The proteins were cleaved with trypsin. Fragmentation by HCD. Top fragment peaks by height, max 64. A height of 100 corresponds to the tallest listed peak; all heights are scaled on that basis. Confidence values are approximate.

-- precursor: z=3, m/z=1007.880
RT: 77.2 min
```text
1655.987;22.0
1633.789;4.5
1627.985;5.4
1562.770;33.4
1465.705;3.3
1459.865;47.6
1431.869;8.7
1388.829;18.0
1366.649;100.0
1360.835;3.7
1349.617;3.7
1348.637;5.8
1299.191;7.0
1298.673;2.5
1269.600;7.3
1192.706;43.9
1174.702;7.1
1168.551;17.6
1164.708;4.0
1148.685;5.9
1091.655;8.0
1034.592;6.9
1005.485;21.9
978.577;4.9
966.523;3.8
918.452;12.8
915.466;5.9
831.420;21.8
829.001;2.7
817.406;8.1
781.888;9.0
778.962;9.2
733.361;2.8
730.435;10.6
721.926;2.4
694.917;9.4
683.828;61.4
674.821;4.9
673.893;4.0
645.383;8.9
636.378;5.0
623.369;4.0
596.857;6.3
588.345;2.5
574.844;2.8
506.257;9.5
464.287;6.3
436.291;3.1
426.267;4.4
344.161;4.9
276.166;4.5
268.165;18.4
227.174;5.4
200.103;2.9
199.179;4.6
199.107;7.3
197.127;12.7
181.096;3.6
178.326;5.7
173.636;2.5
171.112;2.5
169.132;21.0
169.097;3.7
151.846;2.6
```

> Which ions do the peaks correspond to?
276.166 y_2, 506.257 y_4, 831.420 y_7, 918.452 y_8, 1005.485 y_9, 1168.551 y_10, 1269.600 y_11, 1366.649 y_12, 683.828 y_12^2, 1465.705 y_13, 733.361 y_13^2, 1562.770 y_14, 781.888 y_14^2, 817.406 y_15^2, 915.466 y_17^2, 1298.673 y_24^2, 227.174 b_2, 426.267 b_4, 978.577 b_9, 1091.655 b_10, 1192.706 b_11, 596.857 b_11^2, 645.383 b_12^2, 1388.829 b_13, 694.917 b_13^2, 1459.865 b_14, 730.435 b_14^2, 778.962 b_15^2, 1655.987 b_16, 1348.637 y_12-H2O, 1349.617 y_12-NH3, 674.821 y_12-H2O^2, 1174.702 b_11-H2O, 588.345 b_11-NH3^2, 636.378 b_12-H2O^2, 721.926 b_14-NH3^2, 199.179 a_2, 1164.708 a_11, 1360.835 a_13, 1431.869 a_14, 1627.985 a_16, 169.097 internal AP, 169.132 internal PV-CO, 171.112 internal VA, 181.096 internal TP-H2O, 197.127 internal PV, 199.107 internal TP, 200.103 internal AQ, 268.165 internal PVA, 464.287 internal PVAPV

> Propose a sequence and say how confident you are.
LLAQPLRGELTPVAPVPTYSSPLDTETR, probability 99%

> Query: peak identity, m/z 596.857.
What appears at m/z 596.857 is b_11^2, namely the first 11 residues (LLAQPLRGELT), charge 2+.

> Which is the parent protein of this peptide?
asparaginase (RHTO0S_03e10550g, A0A061ALT3, Rhodotorula toruloides), residues 397 to 424 (shared; other genes: 2).